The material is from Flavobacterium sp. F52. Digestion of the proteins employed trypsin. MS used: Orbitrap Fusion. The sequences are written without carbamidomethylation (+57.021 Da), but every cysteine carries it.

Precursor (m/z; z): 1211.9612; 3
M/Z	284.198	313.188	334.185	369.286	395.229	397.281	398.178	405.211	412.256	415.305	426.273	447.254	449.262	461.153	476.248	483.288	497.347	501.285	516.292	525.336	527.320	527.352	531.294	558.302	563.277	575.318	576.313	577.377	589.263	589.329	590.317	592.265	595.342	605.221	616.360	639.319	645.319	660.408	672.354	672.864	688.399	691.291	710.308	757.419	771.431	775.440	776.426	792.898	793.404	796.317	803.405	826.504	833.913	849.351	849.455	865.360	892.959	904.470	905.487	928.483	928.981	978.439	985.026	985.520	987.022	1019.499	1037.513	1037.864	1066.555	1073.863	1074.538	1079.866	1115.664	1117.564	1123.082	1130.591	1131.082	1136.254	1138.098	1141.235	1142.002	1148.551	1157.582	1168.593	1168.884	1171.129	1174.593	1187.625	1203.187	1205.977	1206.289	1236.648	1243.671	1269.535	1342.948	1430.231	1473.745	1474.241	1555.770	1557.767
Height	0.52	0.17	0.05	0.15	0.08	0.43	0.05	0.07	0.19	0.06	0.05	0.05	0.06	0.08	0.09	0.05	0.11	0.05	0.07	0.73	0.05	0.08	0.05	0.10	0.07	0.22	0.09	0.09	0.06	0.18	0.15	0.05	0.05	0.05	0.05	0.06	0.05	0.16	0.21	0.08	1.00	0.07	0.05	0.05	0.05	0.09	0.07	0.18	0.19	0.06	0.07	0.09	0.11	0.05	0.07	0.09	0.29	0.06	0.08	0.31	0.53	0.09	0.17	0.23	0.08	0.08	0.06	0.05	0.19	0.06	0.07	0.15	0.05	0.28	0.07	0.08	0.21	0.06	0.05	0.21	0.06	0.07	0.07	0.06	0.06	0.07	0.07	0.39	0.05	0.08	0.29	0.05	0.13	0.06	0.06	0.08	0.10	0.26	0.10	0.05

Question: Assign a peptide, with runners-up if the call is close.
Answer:
1. IVALQYSEDELLQYIASLNQYSEHPLAEAVVK, 99%

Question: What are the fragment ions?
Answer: 688.40 b6; 525.34 b5; 928.98 y17^2 M+1; 284.20 b3; 397.28 b4; 928.48 y17^2; 892.96 y16^2; 1206.29 precursor-NH3^3; 1117.56 y29^3; 1474.24 y26^2 M+1; 985.52 y18^2 M+1; 793.40 y14^2 M+1; 1066.56 y19^2; 412.26 int VALQ; 792.90 y14^2; 313.19 int ALQ; 985.03 y18^2; 660.41 a6; 369.29 a4; 590.32 y11^2; 1243.67 y22^2; 497.35 a5; 1473.75 y26^2; 775.44 b7; 826.50 y8; 476.25 int ALQY; 1130.59 y20^2; 1430.23 y25^2; 1019.50 b9; 461.15 int SEDE; 1205.98 precursor-H2O^3; 405.21 int LQY; 849.46 y15^2; 1148.55 b10; 904.47 b8; 616.36 y6; 527.32 y5-H2O; 757.42 b7-H2O